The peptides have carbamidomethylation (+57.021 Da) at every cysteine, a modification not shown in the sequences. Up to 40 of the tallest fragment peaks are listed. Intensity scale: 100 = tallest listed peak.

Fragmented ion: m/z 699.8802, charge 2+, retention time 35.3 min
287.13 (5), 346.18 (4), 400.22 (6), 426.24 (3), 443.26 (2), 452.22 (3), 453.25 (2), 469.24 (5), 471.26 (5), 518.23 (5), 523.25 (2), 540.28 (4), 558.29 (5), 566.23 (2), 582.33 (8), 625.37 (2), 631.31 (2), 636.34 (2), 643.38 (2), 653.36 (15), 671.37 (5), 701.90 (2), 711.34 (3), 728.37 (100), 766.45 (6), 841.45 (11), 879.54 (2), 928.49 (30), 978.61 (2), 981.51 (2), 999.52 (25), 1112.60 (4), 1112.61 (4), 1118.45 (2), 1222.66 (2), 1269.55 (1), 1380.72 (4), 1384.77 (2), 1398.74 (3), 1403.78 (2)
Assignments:
y3	346.18
y5	518.23
y6	631.31
y7	728.37
y8	841.45
y9	928.49
y10	999.52
y11	1112.61
b3	287.13
b4	400.22
b5	471.26
b6	558.29
b7	671.37
y7-NH3	711.34
y10-H2O	981.51
y12-H2O	1222.66
b5-H2O	453.25
b6-H2O	540.28
b7-H2O	653.36
a5	443.26
a7	643.38
p	1398.74
Proposed peptide: TGQLASIPIGDNGR
Assignment confidence: probable
Calculated monoisotopic mass: 1397.7263 Da | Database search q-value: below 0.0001 | Precursor neutral mass: 1397.746 Da | Residues whose order the peaks leave open: T1-Q3, G10-D11, N12-R14

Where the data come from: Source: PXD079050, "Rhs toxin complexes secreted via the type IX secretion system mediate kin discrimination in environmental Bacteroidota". Organism(s): Chryseobacterium nematophagum. Sample details: material: culture supernatant (secreted proteins); genotype: wild type; time: overnight culture; extract: TCA precipitation. Peptides were produced with trypsin as the protease. Recorded on timsTOF HT.